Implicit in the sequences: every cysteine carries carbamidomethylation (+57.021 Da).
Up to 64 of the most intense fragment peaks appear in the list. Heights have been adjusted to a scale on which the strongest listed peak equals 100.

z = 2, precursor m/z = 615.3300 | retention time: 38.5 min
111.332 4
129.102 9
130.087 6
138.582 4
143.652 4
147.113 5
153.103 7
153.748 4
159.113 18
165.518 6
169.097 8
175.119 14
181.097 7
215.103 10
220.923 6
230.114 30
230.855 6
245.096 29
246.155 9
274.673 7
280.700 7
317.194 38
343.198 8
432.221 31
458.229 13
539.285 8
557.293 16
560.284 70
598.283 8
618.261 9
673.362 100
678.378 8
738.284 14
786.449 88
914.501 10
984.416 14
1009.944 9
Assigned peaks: 175.12 = y1; 246.16 = y2; 317.19 = y3; 432.22 = y4; 560.28 = y5; 673.36 = y6; 786.45 = y7; 914.50 = y8; 215.10 = b2; 557.29 = b5; 539.29 = b5-H2O; 230.11 = int. TQ; 343.20 = int. TQL
Proposed sequence: VDTQLLQDAAR [0.99]
PTMs: none; Calculated monoisotopic mass: 1228.6412 Da; Error: +3.5 ppm; Matched intensity: 67%; Bonds covered: 9 of 10; Species: Homo sapiens; Order not shown by the fragments: V1-D2

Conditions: Species of origin: Homo sapiens. Fragmentation used: HCD.